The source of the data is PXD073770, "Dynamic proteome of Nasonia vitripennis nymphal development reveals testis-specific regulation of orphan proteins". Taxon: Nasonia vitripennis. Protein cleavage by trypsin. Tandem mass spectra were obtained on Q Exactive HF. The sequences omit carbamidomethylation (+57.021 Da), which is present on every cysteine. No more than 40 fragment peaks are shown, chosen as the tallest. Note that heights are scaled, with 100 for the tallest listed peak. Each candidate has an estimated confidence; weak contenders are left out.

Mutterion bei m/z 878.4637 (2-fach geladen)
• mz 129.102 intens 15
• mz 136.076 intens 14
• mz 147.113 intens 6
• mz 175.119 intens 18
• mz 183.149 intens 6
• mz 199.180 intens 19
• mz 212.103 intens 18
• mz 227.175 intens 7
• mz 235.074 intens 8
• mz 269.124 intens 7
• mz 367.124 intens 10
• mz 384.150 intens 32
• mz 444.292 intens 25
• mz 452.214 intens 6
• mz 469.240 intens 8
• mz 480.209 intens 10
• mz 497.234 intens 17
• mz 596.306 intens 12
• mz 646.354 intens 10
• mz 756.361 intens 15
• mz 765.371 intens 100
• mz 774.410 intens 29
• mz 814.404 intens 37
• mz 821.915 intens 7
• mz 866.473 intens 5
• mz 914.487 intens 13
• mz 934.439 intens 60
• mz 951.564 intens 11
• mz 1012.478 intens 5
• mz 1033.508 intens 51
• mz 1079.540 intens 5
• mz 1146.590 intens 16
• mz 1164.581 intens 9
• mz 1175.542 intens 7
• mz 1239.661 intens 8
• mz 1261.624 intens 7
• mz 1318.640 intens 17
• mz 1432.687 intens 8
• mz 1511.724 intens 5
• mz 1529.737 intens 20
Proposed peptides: {"LLPNGDIVCGASDGLVR": "probable, 90%"}
Matched intensity: 73%
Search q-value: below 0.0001
Protein: Phospholipase A-2-activating protein (100122476, A0A7M7G7F3)
Position in protein: 279-295
Protein's organism: Nasonia vitripennis
Observed mass: 1754.913 Da
Residues the ladder does not order: G10-A11, S12-D13, G14-V16
Assignments: y1 at 175.119 | a2 at 199.180 | int. PN at 212.103 | b2 at 227.175 | int. PNG at 269.124 | int. PNGD at 384.150 | y4 at 444.292 | int. PNGDI at 497.234 | int. PNGDIV at 596.306 | y6 at 646.354 | y15-H2O++ at 756.361 | y15++ at 765.371 | y8 at 774.410 | y16++ at 821.915 | y9 at 934.439 | y10 at 1033.508 | y11 at 1146.590 | y12 at 1261.624 | y13 at 1318.640 | y14 at 1432.687 | y15-H2O at 1511.724 | y15 at 1529.737